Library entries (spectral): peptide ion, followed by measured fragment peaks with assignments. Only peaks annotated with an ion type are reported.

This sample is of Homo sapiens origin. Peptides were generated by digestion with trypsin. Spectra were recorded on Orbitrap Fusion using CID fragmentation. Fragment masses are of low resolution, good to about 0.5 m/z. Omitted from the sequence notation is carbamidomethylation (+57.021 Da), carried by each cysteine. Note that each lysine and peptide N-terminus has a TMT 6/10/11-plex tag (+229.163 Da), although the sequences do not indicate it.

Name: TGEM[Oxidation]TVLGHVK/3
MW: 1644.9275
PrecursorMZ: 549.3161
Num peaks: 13
376.27 999 y1
377.29 209 y1 isotope
391.99 335 y5 2+
475.36 630 y2
517.39 357 b3
518.57 125 b3 isotope
586.43 590 b9 2+
612.35 207 y3
635.94 519 b10 2+
669.37 522 y4
670.41 121 y4 isotope
782.37 217 y5
864.32 232 b6
Conf.: secure, 99%

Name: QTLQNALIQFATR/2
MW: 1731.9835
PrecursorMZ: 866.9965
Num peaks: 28
330.24 133 a1
358.27 287 b1
431.24 108 a2
459.25 289 b2
494.29 107 y4
544.36 106 a3
572.37 236 b3
605.26 146 y5-NH3
622.28 316 y5
700.32 369 b4
735.35 260 y6
831.31 101 y7-NH3
848.39 464 y7
858.25 999 precursor-H2O 2+
885.41 491 b6
919.56 362 y8
998.53 770 b7
1033.49 580 y9
1111.79 699 b8
1161.31 539 y10
1162.34 117 y10 isotope
1274.44 406 y11
1275.50 100 y11 isotope
1375.57 738 y12
1376.69 275 y12 isotope
1386.65 104 b10
1457.75 100 b11
1558.83 143 b12
Conf.: secure, 99%

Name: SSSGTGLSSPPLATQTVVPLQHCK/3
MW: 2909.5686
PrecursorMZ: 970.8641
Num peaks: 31
506.46 248 y6 2+
536.34 92 y2
555.90 56 y7 2+
673.31 140 y3
706.36 37 b6
736.82 49 b14 2+
770.55 49 y11 2+
791.80 83 b15-H2O 2+
842.14 132 b16-H2O 2+
851.57 141 b16 2+
892.01 157 b17-H2O 2+
906.29 161 b8
907.27 113 b8 isotope
941.33 41 b18-H2O 2+
975.26 113 b9-H2O
993.26 445 b9
994.38 124 b9 isotope
1011.29 999 y6
1012.33 274 y6 isotope
1110.32 287 y7
1111.45 98 y7 isotope
1209.40 83 y8
1268.20 37 b23 2+
1300.49 116 b12
1310.55 95 y9
1311.56 44 y9 isotope
1371.59 165 b13
1372.76 77 b13 isotope
1472.74 52 b14
1539.88 41 y11
1800.83 44 b17
Conf.: secure, 99%